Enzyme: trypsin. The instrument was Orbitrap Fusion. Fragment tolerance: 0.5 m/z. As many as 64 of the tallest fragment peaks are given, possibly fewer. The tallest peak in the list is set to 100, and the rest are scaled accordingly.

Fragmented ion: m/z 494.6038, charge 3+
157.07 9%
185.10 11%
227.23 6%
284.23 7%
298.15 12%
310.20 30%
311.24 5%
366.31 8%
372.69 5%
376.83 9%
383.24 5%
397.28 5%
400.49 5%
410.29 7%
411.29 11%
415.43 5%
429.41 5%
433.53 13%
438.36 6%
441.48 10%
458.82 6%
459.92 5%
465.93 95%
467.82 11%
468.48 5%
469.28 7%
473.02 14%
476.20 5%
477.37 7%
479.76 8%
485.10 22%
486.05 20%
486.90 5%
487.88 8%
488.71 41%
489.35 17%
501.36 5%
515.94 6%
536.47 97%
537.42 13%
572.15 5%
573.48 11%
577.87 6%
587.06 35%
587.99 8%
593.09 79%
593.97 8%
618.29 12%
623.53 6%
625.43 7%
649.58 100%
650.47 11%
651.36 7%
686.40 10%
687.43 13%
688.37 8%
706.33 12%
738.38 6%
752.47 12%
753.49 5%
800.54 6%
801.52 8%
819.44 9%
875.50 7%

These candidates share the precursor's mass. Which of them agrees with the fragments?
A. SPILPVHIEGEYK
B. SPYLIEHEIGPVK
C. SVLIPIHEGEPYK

Answer: A
b and y ions with a match: 15 for A, 4 for B and 6 for C.

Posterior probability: 99%
Fragment annotation: y2+ (310.20) | y5+ (625.43) | y6+ (738.38) | y7+ (875.50) | y7++ (438.36) | y8++ (487.88) | y9++ (536.47) | y10++ (593.09) | y11++ (649.58) | y11+++ (433.53) | y12+++ (465.93) | b2+ (185.10) | b3+ (298.15) | b4+ (411.29) | b7++ (372.69) | b11++ (587.06) | a2+ (157.07) | precursor-H2O+++ (488.71)